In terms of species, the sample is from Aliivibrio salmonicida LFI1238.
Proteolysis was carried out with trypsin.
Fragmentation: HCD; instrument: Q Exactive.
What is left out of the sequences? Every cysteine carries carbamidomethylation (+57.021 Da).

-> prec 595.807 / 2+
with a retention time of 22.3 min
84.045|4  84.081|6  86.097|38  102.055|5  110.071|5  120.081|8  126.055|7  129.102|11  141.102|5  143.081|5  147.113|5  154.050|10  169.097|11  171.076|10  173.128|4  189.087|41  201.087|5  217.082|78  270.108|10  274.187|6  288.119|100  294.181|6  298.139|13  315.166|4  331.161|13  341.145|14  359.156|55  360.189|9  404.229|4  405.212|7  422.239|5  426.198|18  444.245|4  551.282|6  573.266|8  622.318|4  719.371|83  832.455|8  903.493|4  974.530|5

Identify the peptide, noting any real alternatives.
  SEAAIPAEQFK 0.99

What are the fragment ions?
b3 288.12, y6 719.37, b2 217.08, b4 359.16, a2 189.09, L/I immonium 86.10, int. PAEQ 426.20, b4-H2O 341.15, a4 331.16, int. PAE 298.14, int. PA 169.10, y1-H2O 129.10, b3-H2O 270.11, y6++ 360.19, int. PAEQF 573.27, y7 832.46, F immonium 120.08, y3-NH3 405.21, K-NH3 immonium 84.08, y2 294.18, y4 551.28, y3 422.24, E immonium 102.06, int. PA-CO 141.10, y9 974.53, int. AA 143.08, y1 147.11, int. EA 201.09, E-H2O immonium 84.05, y8 903.49, y5 622.32, y3-H2O 404.23

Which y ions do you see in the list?
y1, y2, y3, y4, y5, y6, y7, y8 and y9.

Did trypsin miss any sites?
None were missed.

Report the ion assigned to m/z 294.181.
m/z 294.181 represents y2, namely the last 2 residues (FK), charge 1+.

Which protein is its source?
30S ribosomal protein S1 (rpsA, B6EIY0), residues 44 to 54.